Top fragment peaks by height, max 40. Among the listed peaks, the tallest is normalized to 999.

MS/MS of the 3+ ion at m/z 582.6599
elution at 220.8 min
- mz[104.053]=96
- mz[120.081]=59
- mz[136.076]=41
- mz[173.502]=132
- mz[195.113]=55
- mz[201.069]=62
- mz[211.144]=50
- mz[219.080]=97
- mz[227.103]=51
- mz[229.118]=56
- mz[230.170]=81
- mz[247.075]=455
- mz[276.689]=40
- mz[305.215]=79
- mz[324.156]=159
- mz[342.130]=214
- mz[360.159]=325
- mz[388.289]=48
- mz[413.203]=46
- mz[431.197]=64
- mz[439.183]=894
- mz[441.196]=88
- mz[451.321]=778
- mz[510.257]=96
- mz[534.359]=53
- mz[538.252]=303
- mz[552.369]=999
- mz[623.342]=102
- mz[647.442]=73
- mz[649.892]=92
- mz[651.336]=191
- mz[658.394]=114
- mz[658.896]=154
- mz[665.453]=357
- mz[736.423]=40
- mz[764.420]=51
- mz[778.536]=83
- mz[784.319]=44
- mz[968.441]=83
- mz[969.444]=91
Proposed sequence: MDLAPPEDVLLTK(+304.21)
Reliability: 0.99
Alternatives: none close
Modifications: a TMTpro tag on K13; Monoisotopic mass: 1744.9606 Da; Explained intensity: 86%; Cleavages seen: 7 of 12; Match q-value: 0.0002; Protein: Microtubule-associated protein 4 (Map4, P27546); Protein positions: 357-369; Measured neutral mass: 1744.958 Da; Stretches of unproven order: M1-D2, P5-V9
Annotated peaks: y1 451.321 | y2 552.369 | y2++ 276.689 | y3 665.453 | y4 778.536 | y9++ 658.394 | b2 247.075 | b3 360.159 | b4 431.197 | b9 968.441 | y2-H2O 534.359 | y3-H2O 647.442 | a2 219.080 | internal PP 195.113 | internal PE 227.103 | internal DL 229.118 | internal PPE 324.156 | internal PED 342.130 | internal PPED 439.183 | internal PEDV 441.196 | internal PPEDV 538.252 | internal PPEDVL 651.336 | immonium M 104.053 | tag ion 305.215 | y9++ isotope 658.896 | b9 isotope 969.444

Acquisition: In terms of species, the sample is from Mus musculus. Protein digestion was performed with trypsin. The fragmentation method was HCD, and the measurements were made on Orbitrap Fusion.